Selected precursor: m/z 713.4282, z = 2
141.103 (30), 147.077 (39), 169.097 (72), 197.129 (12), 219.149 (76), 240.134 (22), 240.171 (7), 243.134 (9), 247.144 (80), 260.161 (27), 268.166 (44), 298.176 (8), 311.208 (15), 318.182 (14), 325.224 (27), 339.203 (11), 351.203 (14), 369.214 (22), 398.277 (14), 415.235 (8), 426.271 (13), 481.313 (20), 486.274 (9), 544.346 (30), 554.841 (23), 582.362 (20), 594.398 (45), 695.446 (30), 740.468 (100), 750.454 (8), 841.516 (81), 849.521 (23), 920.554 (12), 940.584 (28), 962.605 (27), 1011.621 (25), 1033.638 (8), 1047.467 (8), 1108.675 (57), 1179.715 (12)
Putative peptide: FVAPAVTPVKGVLQ (almost certain, 99%)
Modified residues: none
Theoretical neutral mass: 1424.8391 Da
Matched intensity: 85%
Bond coverage: 9 of 13
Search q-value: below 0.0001
Precursor neutral mass: 1424.842 Da
Annotated peaks: 740.468 = y7, 841.516 = y8, 247.144 = b2, 219.149 = a2, 169.097 = int. AP, 1108.675 = y11, 594.398 = int. PVKGVL, 268.166 = int. VAP, 147.077 = y1, 544.346 = y5, 141.103 = int. AP-28, 940.584 = y9, 260.161 = y2, 325.224 = int. PVK, 1011.621 = y10, 554.841 = y11^2+, 240.134 = int. APA, 369.214 = int. PAVT, 481.313 = int. PVKGV, 318.182 = b3, 398.277 = int. KGVL, 426.271 = int. TPVK, 1179.715 = y12, 197.129 = int. PV, 339.203 = int. VAPA, 486.274 = b5, 243.134 = y2-17, 415.235 = b4, 298.176 = int. VTP

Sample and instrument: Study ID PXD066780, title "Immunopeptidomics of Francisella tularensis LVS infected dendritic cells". MHC-II (I-Ab) complexes were immunoprecipitated with Y-3P antibody, acid-eluted and cleaned by SCX and C18 solid-phase extraction. Bacterial pellets were lysed in SDC and digested with Lys-C/trypsin. Nano-LC C18 reversed phase with positive-mode HCD DDA on a Q Exactive. Digestion: none; peptides measured without protease treatment. Spectra from Q Exactive.